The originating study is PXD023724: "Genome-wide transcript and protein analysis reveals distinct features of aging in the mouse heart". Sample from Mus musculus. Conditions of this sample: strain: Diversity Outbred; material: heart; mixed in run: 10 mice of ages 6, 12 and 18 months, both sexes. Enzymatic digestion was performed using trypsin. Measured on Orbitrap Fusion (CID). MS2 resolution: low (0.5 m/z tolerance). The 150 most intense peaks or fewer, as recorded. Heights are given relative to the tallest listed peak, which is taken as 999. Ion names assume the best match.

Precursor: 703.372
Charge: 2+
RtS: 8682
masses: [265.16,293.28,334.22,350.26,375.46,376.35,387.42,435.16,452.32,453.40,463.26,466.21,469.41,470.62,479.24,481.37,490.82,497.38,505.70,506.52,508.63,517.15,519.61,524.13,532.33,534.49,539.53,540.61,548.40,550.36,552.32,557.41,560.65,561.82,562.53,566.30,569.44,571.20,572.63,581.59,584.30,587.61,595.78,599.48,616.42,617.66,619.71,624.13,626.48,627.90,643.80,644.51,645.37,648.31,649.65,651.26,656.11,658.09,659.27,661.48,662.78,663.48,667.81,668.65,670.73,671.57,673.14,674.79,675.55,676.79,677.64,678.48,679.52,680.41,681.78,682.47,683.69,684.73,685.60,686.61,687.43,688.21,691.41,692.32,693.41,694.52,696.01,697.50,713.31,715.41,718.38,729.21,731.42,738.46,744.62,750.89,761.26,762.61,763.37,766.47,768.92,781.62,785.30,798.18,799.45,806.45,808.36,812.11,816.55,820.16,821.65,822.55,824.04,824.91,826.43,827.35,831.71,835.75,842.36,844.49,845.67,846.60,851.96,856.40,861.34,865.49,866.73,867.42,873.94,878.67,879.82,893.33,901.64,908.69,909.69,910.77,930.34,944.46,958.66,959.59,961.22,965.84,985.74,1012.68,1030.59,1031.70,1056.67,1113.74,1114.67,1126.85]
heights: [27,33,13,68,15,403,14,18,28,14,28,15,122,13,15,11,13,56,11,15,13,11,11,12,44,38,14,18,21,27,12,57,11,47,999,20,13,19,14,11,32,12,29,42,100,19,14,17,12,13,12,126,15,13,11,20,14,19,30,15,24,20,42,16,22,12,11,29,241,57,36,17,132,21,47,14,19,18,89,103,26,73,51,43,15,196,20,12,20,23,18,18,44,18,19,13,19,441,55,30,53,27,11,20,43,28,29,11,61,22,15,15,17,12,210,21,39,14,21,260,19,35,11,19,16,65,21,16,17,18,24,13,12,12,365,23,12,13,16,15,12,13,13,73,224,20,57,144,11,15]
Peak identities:
mz,ion
376.35,y1 +K[TMT6plex]
562.53,y2 +W
675.55,y3 +L
762.61,y4 +S
909.69,y5 +F
1056.67,y6 +F
1113.74,y7 +G
293.28,b2 +YE
350.26,b3 +G
497.38,b4 +F
644.51,b5 +F
731.42,b6 +S
844.49,b7 +L
1030.59,b8 +W
713.31,b6-18
826.43,b7-18
265.16,a2
469.41,a4
616.42,a5
816.55,a7
694.52,p-18^2
645.37,b5+i
827.35,b7-18+i
845.67,b7+i
910.77,y5+i
1031.70,b8+i
1114.67,y7+i
ID: YEGFFSLWK[TMT6plex]
Chance of being right: 99%
Could also be: none in contention
Monoisotopic mass: 1404.7281 Da
Share of listed intensity explained: 59%
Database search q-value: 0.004
Order not fixed by the main ion series: Y1-E2